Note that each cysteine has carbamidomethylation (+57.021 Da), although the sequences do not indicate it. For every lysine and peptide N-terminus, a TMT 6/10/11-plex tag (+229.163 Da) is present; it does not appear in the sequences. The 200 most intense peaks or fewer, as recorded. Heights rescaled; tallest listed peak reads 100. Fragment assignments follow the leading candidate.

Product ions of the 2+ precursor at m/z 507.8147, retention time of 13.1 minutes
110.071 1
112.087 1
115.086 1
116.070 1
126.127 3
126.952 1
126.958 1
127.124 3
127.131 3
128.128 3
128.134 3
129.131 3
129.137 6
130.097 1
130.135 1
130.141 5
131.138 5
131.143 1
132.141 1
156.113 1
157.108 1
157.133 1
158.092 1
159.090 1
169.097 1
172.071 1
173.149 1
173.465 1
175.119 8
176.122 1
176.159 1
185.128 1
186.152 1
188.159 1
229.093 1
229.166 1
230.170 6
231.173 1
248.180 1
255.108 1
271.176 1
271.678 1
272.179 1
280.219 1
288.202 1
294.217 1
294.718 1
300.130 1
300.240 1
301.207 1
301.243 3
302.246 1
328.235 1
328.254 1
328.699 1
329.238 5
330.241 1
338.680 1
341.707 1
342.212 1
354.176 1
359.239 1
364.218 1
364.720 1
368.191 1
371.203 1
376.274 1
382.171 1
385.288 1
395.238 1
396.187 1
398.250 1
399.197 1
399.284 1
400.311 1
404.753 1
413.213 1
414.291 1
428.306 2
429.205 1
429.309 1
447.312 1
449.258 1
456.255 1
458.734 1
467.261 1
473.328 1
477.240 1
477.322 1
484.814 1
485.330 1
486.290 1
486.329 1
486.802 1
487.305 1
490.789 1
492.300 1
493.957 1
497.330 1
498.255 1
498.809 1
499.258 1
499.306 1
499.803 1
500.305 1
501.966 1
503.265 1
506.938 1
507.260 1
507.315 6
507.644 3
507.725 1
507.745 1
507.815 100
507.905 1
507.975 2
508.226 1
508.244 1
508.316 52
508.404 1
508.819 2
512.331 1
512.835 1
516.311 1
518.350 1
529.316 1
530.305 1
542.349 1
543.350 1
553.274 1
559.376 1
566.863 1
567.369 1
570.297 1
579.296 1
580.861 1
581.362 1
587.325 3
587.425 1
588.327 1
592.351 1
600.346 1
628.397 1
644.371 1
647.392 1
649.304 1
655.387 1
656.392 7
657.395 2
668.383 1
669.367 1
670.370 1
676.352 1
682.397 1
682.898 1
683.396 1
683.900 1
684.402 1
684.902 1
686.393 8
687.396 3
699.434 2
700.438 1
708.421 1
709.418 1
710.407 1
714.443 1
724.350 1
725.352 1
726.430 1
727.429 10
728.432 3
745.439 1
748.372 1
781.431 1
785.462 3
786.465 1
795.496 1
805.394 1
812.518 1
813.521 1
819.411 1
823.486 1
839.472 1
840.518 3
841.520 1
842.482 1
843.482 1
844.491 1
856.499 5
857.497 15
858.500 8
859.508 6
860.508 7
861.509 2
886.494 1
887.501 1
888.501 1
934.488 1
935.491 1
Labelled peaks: 112.09 is imm(R-NH3) | 126.13 is tag reporter | 127.12 is tag reporter | 127.13 is tag reporter | 128.13 is tag reporter | 128.13 is tag reporter | 129.13 is tag reporter | 129.14 is tag reporter | 130.14 is tag reporter | 130.14 is tag reporter | 131.14 is tag reporter | 131.14 is tag reporter | 132.14 is tag reporter iso1 | 157.11 is y1-H2O | 157.13 is int(AL-CO) | 158.09 is y1-NH3 | 172.07 is int(GN) | 175.12 is y1 | 176.12 is y1 iso1 | 185.13 is int(AL) | 229.09 is int(GGN) | 230.17 is cleaved tag | 231.17 is cleaved tag iso1 | 271.18 is y2-NH3 | 272.18 is y2-NH3 iso1 | 288.20 is y2 | 300.13 is int(GGNA) | 301.24 is a1 | 302.25 is a1 iso1 | 329.24 is b1 | 330.24 is b1 iso1 | 342.21 is y3-NH3 | 359.24 is y3 | 400.31 is a2 | 428.31 is b2 | 429.31 is b2 iso1 | 456.26 is y4-NH3 | 485.33 is b3 | 486.33 is b3 iso1 | 498.81 is prec-H2O^2+ | 499.31 is prec-NH3^2+ | 499.80 is prec-NH3^2+ iso1 | 500.31 is prec-NH3^2+ iso2 | 507.82 is prec^2+ | 530.31 is y5 | 542.35 is b4 | 543.35 is b4 iso1 | 570.30 is y6-NH3 | 587.33 is y6 | 588.33 is y6 iso1 | 628.40 is a5 | 656.39 is b5 | 657.40 is b5 iso1 | 669.37 is y7-NH3 | 670.37 is y7-NH3 iso1 | 686.39 is y7 | 687.40 is y7 iso1 | 699.43 is a6 | 700.44 is a6 iso1 | 709.42 is b6-H2O | 710.41 is b6-NH3 | 727.43 is b6 | 728.43 is b6 iso1 | 812.52 is a7 | 813.52 is a7 iso1 | 823.49 is b7-NH3 | 840.52 is b7 | 841.52 is b7 iso1
Rank 1: VVGGNALR
Conf.: high, 99%
Measured neutral mass: 1013.615 Da

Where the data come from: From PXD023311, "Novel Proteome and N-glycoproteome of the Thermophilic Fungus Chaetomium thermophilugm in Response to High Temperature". In terms of species, the sample is from Thermochaetoides thermophila. Conditions of this sample: strain: CGMCC 3.17990; material: mycelium; medium: CCM medium; time: 3 days growth; temperature: 30, 50 and 55 °C mixed in one TMT set; fraction: 4. Cleavage enzyme: trypsin. Recorded with HCD fragmentation (instrument: Q Exactive Plus).